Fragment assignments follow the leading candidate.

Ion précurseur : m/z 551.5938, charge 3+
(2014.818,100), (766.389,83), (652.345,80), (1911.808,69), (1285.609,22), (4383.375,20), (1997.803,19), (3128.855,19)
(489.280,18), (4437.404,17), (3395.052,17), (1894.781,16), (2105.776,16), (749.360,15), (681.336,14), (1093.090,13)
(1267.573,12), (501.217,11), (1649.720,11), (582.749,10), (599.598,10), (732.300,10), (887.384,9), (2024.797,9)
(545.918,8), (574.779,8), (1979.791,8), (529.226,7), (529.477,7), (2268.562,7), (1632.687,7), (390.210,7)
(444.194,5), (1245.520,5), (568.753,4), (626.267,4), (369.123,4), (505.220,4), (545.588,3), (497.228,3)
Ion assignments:
766.389 → y6
652.345 → y5
1285.609 → y11
489.280 → y4
749.360 → y6-NH3
501.217 → b9++
582.749 → b10++
887.384 → b8
545.918 → prec-NH3+++
574.779 → y10++
390.210 → y3
444.194 → b8++
505.220 → b4
545.588 → prec-H2O+++
Top candidate: YGFHGTSHNYVSQR - 90%
Molecular formula: C73H101N23O22; Monoisotopic mass: 1651.7492 Da; Cleavages seen: 6 of 13; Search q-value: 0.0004; Protein's organism: Clostridioides difficile; Neutral mass: 1651.760 Da; Residues the ladder does not order: Y1-F3, G5-H8, S12-R14

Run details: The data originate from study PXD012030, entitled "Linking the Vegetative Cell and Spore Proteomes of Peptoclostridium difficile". Sample from Clostridioides difficile 630. Experimental condition: strain: 630; method: 15N metabolic labelling; ZIC-HILIC fractionation; nanoLC FT-ICR MS/MS. Protease used: trypsin.